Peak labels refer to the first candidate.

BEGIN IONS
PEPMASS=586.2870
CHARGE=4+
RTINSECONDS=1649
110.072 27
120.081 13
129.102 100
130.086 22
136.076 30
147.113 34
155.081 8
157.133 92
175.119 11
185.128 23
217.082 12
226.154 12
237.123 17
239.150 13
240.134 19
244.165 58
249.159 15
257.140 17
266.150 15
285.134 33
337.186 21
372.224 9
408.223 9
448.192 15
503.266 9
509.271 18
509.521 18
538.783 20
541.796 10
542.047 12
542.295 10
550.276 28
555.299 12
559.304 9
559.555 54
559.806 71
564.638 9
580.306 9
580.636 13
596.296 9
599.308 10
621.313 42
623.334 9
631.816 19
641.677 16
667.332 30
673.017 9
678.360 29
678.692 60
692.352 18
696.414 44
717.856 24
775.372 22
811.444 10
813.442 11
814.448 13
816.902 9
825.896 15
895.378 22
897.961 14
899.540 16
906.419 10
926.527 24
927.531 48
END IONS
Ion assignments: y1+ +K (147.113), y4+ +PGA (372.224), y7+ +PAR (696.414), y8+ +D (811.444), y9++ +H[+57.0215] (503.266), y10++ +A (538.783), y11++ +D (596.296), y12++ +A (631.816), y13++ +A (667.332), y14++ +T (717.856), y15++ +D (775.372), y16++ +T (825.896), b2+ +HF (285.134), b5+ +PPA (550.276), b6+ +A (621.313), b7+ +A (692.352), y1-H2O+ (129.102), y1-NH3+ (130.086), a2+ (257.140), PAA internal (240.134), PPA internal (266.150), PPAA internal (337.186), PPAAA internal (408.223), PPAAAT internal (509.271), imm H (110.072), imm F (120.081)
Match: HFPPAAATDTAADAH[+57.0215]DPARPGAK
Confidence in the match: probable
Lower-ranked matches: n/a
Mods: carbamidomethylation on H15
Chemical formula: C101H152N32O33
Calculated mass: 2341.1200 Da
Precursor mass error: -0.5 ppm
Matched intensity: 43%
Bonds covered: 15 of 22
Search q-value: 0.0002
Observed mass: 2341.119 Da
Order taken from the database: H1-F2, P3-A5, P17-R19, P20-A22

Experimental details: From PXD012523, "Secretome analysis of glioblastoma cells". The material is from Homo sapiens. Recorded for this sample: strain: LN308 glioblastoma cell line; material: conditioned medium (secretome); medium: serum-free DMEM; extract: ethanol-precipitated proteins, tryptic digest. The proteins had been digested by trypsin. Instrument and fragmentation method: Q Exactive, HCD.